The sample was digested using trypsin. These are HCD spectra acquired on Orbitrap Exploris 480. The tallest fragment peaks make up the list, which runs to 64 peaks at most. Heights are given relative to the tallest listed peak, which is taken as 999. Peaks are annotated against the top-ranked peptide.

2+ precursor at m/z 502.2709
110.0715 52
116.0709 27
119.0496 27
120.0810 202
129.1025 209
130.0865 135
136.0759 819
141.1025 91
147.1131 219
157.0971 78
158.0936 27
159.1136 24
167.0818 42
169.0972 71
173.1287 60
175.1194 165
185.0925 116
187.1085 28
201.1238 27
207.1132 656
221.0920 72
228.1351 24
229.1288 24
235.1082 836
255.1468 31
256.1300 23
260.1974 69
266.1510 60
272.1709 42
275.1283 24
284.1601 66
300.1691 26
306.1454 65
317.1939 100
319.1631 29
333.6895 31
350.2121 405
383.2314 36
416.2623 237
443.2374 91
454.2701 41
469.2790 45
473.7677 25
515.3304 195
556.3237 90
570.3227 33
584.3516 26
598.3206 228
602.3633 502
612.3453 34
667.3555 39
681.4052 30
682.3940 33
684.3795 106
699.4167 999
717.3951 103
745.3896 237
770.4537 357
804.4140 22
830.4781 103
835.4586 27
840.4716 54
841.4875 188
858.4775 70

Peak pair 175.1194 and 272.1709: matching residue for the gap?
Between the peaks lies a gap of 97.0515, matching proline (P), for which the residue mass is 97.0528.

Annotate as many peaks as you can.
y1+ = 175.1194, y2+ = 272.1709, y4+ = 443.2374, y5+ = 556.3237, y6+ = 684.3795, y8+ = 840.4716, b2+ = 221.0920, y1-NH3+ = 158.0936, y2-NH3+ = 255.1468, y6-NH3+ = 667.3555, imm(Y) = 136.0759

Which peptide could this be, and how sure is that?
YGVQLGNPR - 0.99
Probable second peptide in the scan: YAAPSVVAAR [z=2] - b2+ = 235.1082, b3+ = 306.1454, y3+ = 317.1939, y4+ = 416.2623, y5+ = 515.3304, y6+ = 602.3633, y7+ = 699.4167, y8+ = 770.4537, y9+ = 841.4875